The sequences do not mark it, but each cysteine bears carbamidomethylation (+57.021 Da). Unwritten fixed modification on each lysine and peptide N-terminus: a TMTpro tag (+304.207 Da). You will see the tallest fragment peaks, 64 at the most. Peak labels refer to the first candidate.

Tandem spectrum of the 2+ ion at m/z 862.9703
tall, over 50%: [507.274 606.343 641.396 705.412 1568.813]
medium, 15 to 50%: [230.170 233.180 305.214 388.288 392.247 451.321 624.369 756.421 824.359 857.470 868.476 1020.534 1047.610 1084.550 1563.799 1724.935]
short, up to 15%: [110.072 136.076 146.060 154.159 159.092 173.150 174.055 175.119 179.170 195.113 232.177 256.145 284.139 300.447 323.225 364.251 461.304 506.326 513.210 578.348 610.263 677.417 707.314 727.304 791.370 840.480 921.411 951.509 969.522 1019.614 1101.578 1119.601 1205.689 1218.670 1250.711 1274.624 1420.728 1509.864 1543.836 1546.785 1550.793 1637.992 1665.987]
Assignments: {"b2": 507.274, "b4": 705.412, "b3": 606.343, "y2": 641.396, "intact tag": 305.214, "precursor": 1724.935, "y1": 451.321, "b5": 868.476, "y5": 1020.534, "b7": 1084.550, "y4": 857.470, "y3": 756.421, "y2-NH3": 624.369, "b1": 392.247, "a3": 578.348, "y6": 1119.601, "a4": 677.417, "b6": 969.522, "y7": 1218.670, "a5": 840.480, "b8": 1274.624, "immonium Y": 136.076, "immonium W": 159.092, "a1": 364.251, "b6-H2O": 951.509}
Best hit: SDVVYTDW[Trp->Kynurenin]K, probability 90%
Mods: oxidation to kynurenine on W8; Elemental formula: C66[13C]14H123N13[15N]4O24; Error: -1.0 ppm; Bonds covered: 8 of 8; Source protein: Alpha-1-acid glycoprotein 1 (ORM1, P02763); Residues: 171-179; Species: Homo sapiens; Order not shown by the fragments: none

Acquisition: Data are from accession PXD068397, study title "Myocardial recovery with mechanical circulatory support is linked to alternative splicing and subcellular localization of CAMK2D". Species: Homo sapiens. Digestion was done with trypsin. Analysis was carried out on Q Exactive HF-X. Multiply charged fragments may be listed at their singly charged m/z, since the data were charge-deconvoluted.